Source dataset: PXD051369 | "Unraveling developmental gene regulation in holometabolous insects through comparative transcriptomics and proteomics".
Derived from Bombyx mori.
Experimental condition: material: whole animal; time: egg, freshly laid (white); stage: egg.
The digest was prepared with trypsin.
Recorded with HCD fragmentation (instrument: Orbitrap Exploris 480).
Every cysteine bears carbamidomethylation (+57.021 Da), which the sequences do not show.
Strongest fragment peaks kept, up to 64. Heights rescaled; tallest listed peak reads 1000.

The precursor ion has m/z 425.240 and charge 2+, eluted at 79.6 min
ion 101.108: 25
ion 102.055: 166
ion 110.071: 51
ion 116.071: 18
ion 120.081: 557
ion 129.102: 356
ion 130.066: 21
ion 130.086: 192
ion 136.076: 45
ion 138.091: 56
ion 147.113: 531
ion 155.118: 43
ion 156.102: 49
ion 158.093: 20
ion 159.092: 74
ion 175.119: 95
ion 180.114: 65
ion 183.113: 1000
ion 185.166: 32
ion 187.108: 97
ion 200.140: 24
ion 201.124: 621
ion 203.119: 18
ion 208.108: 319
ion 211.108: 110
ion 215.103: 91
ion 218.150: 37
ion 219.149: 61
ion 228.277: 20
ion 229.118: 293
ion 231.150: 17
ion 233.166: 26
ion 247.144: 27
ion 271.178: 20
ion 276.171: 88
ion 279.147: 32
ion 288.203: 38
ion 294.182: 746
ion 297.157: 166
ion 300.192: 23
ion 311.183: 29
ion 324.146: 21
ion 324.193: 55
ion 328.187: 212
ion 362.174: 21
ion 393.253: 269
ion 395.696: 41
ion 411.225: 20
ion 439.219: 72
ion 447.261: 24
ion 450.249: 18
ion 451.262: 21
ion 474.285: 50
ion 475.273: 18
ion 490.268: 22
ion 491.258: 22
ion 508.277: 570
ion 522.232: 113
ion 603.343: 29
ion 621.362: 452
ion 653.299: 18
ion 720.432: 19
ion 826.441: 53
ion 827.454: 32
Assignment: EVLDVFK [very strong]
Elemental formula: C40H64N8O12; Explained intensity: 67%; Backbone bonds with an ion: 6 of 6; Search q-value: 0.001; Observed mass: 848.465 Da; Order not fixed by the main ion series: none
Ion assignments: y2 = 294.18, a2 = 201.12, y4 = 508.28, immonium F = 120.08, y1 = 147.11, y5 = 621.36, y1-H2O = 129.10, b2 = 229.12, y3 = 393.25, internal VLD = 328.19, y1-NH3 = 130.09, a1 = 102.06, b2-H2O = 211.11, internal DV-CO = 187.11, internal DV = 215.10, y2-H2O = 276.17, b4-H2O = 439.22, internal VF-CO = 219.15, b3-H2O = 324.19, y5++ = 311.18, internal VF = 247.14, immonium K = 101.11, y4-H2O = 490.27, internal DVF = 362.17, y6 = 720.43